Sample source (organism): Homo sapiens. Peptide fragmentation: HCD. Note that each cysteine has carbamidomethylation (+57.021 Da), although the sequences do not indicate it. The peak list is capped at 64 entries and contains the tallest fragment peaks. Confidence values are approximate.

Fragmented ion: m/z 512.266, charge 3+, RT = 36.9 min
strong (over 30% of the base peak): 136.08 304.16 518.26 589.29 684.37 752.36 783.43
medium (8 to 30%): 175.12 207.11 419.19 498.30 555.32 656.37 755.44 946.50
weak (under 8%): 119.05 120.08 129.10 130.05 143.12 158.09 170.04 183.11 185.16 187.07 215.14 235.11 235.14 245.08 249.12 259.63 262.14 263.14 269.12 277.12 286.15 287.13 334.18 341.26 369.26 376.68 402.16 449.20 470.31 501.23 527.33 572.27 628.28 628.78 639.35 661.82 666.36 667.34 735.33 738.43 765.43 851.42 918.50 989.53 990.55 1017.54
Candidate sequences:
1. RLVEGEVYAVDER	99%
Matched intensity: 94%
Ion assignments: {"b6": 684.37, "imm Y": 136.08, "y2": 304.16, "y5": 589.29, "b7": 783.43, "y6": 752.36, "y4": 518.26, "y3": 419.19, "a7": 755.44, "a6": 656.37, "b5": 555.32, "y1": 175.12, "b4": 498.30, "b8": 946.50, "int YA-CO": 207.11, "int YA": 235.11, "b3": 369.26, "y7": 851.42, "a8": 918.50, "int EG": 187.07, "b9": 1017.54, "int VY-CO": 235.14, "y6++": 376.68, "y3-NH3": 402.16, "b6-NH3": 667.34, "int VY": 263.14, "b7-H2O": 765.43, "y2-NH3": 287.13, "y2-H2O": 286.15, "int DE": 245.08, "y6-NH3": 735.33, "y1-NH3": 158.09, "y4-NH3": 501.23, "a4": 470.31, "a3": 341.26, "b6-H2O": 666.36, "int GEVY": 449.20, "b6-NH3++": 334.18, "a5": 527.33, "y5-NH3": 572.27, "y4++": 259.63}